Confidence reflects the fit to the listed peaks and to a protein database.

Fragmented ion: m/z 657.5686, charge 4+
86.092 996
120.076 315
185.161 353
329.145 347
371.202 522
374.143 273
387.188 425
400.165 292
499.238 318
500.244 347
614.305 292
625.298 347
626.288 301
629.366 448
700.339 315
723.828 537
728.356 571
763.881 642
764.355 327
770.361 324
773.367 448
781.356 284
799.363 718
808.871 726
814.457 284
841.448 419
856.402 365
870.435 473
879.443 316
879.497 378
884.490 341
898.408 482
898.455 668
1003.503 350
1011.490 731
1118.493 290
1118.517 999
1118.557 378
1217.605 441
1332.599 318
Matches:
1. AGLQEGDQVLAVNDVDFQDIEHSK [0.90]
Mods: none
Elemental formula: C112H175N31O42
Calculated mass: 2626.2511 Da
Precursor error: -2.2 ppm
Intensity explained: 39%
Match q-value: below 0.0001
Species: Homo sapiens
Order taken from the database: A1-Q8, V9-L10, D14-V15, D19-I20, H22-K24
Explained peaks: 371.202 y3, 500.244 y4, 728.356 y6, 856.402 y7, 1003.503 y8, 1118.517 y9, 1332.599 y11, 723.828 y12²⁺, 773.367 y13²⁺, 808.871 y14²⁺, 799.363 b8, 764.355 y13-H2O²⁺, 781.356 b8-H2O, 329.145 VND internal

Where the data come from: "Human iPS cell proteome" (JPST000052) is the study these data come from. The sample analysed here came from Homo sapiens. Recorded for this sample: strain: 201B7 (induced pluripotent stem cell line); material: cells. Proteolytic enzyme: trypsin. The mass spectrometer used for acquisition was TripleTOF 5600.